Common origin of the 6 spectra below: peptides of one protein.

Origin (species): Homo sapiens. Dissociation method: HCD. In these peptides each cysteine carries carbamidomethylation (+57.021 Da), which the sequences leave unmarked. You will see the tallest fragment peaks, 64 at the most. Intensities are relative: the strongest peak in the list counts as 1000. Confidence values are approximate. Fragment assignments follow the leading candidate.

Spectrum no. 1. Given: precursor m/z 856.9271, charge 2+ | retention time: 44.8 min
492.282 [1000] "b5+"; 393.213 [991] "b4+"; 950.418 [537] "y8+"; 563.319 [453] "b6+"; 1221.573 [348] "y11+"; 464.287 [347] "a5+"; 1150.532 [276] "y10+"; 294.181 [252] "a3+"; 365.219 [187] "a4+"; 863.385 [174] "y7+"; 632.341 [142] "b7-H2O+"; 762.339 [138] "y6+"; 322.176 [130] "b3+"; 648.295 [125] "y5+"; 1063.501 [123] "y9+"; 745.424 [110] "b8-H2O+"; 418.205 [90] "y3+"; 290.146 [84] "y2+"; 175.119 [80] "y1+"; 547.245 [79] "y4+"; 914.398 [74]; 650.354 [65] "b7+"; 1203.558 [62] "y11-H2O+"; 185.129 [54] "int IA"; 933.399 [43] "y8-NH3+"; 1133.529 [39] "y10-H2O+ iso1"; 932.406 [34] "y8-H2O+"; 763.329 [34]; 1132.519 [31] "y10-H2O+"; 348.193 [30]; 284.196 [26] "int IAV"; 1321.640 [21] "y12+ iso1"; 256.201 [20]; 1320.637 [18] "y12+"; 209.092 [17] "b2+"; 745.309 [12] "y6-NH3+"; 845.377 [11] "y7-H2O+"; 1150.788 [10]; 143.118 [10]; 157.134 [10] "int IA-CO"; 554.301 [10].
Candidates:
  [Gln->pyro-Glu]-QPIAVASLSTNTEQDR (confidence 0.99)

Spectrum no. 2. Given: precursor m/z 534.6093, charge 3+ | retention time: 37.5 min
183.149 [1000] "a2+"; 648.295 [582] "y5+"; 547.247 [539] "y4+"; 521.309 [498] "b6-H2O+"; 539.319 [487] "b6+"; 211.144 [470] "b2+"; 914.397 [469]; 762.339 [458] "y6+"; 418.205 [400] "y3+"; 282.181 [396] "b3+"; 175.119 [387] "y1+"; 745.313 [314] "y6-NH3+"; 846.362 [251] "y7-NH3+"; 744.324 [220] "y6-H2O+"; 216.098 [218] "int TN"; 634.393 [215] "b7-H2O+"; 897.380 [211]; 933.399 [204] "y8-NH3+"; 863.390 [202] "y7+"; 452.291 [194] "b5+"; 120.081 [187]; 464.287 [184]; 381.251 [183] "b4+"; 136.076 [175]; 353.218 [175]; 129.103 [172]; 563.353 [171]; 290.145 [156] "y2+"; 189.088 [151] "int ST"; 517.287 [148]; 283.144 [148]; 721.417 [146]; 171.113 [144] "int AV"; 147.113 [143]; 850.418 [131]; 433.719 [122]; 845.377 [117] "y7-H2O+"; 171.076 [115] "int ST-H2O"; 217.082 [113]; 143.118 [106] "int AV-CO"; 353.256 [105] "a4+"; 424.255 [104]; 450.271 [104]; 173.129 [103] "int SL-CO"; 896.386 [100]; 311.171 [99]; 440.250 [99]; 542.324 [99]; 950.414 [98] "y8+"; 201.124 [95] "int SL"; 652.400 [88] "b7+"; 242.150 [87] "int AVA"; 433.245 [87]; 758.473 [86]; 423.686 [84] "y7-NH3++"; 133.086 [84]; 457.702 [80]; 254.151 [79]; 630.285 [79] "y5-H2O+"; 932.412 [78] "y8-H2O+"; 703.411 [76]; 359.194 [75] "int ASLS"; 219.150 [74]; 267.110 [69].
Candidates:
  PIAVASLSTNTEQDR (confidence 0.99)

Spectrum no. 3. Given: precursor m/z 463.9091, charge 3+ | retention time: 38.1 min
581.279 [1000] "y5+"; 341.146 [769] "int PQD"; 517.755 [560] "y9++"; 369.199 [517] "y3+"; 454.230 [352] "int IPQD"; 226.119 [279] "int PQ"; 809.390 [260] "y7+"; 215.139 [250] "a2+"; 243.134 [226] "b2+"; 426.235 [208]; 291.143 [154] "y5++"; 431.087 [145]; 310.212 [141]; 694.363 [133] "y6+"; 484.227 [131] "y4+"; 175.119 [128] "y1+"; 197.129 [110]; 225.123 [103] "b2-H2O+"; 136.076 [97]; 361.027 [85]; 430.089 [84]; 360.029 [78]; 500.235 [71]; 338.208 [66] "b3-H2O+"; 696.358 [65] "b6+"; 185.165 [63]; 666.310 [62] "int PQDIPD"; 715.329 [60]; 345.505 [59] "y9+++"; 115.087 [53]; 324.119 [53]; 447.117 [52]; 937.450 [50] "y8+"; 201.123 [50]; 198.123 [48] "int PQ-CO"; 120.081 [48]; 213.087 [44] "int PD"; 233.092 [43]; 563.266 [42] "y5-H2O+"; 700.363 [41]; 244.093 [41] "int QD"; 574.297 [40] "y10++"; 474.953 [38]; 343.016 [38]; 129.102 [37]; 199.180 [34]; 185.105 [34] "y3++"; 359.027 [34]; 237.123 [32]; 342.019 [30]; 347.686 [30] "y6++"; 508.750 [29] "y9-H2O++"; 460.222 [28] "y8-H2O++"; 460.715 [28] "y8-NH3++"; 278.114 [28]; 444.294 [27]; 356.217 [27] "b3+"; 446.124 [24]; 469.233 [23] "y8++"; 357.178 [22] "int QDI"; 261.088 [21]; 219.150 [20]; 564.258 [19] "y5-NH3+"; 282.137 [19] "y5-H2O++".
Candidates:
  Q[Deamidated]LIPQDIPDGHR (confidence 0.99)

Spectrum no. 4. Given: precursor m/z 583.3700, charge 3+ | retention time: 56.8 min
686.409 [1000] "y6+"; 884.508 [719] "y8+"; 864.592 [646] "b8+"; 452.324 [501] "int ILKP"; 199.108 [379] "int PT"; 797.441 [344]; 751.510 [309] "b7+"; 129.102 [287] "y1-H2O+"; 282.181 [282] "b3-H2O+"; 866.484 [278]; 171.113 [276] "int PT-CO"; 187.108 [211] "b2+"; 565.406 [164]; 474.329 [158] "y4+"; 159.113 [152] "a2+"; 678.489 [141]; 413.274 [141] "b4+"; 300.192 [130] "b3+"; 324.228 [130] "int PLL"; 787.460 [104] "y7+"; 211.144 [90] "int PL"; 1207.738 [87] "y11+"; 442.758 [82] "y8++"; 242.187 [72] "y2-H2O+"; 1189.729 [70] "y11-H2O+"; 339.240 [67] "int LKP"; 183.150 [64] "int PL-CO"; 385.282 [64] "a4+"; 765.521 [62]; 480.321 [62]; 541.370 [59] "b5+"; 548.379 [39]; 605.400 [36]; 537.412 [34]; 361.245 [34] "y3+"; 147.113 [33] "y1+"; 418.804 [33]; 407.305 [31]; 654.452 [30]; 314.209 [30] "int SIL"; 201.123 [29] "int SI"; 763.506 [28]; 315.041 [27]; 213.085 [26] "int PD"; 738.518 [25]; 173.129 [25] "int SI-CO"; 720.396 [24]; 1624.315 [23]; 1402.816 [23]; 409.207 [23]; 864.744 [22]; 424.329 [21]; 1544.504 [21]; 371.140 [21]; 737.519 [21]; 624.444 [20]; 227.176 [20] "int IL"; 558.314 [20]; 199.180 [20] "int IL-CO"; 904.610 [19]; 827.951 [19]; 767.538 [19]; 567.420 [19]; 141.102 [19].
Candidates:
  VSILKPLLPTPDLTLK (confidence 0.99)

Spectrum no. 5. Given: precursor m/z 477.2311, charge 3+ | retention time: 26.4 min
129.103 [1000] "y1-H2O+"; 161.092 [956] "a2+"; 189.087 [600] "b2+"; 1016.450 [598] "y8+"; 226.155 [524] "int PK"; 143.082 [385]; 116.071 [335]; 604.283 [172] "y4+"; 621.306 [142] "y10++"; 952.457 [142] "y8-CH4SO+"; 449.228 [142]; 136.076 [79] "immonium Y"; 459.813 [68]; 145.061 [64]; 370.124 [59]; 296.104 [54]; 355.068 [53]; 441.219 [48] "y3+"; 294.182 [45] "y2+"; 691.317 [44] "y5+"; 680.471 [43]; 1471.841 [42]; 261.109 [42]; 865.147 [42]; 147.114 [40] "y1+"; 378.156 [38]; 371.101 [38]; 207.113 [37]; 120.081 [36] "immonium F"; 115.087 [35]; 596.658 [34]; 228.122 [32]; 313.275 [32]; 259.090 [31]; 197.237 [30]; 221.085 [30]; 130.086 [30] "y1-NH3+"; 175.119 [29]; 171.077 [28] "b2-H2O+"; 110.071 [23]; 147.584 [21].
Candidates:
  TSPKPNNSYM[Oxidation]FK (confidence 0.99)

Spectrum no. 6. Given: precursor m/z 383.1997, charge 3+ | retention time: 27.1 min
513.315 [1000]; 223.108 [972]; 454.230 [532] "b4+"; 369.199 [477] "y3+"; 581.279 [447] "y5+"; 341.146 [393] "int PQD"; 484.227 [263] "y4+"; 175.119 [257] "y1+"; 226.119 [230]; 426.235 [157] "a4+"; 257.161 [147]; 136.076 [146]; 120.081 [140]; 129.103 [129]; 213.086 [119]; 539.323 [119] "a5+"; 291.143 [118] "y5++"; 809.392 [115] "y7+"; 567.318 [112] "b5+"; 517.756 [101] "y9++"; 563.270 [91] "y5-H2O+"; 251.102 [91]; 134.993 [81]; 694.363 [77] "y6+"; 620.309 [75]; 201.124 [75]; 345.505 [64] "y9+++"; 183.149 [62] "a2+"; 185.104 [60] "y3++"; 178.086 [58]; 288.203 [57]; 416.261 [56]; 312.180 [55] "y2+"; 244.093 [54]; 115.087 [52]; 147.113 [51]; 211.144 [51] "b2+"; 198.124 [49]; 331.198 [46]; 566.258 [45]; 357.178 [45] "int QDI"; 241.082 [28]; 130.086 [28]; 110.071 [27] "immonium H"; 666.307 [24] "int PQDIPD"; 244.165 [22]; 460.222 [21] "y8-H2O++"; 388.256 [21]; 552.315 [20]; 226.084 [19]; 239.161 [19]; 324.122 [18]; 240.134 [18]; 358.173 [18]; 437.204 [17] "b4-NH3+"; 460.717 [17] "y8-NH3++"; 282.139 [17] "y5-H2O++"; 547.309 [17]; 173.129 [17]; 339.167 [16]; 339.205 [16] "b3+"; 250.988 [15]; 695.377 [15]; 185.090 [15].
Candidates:
  IPQDIPDGHR (confidence 0.99)

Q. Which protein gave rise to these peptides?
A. Protein FAM117B (FAM117B, Q6P1L5).

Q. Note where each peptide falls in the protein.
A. QLIPQDIPDGHR (366-377), IPQDIPDGHR (368-377), TSPKPNNSYMFK (456-467), VSILKPLLPTPDLTLK (515-530), QPIAVASLSTNTEQDR (548-563), PIAVASLSTNTEQDR (549-563).

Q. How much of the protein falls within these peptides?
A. Covered residues: 56/589 (10%).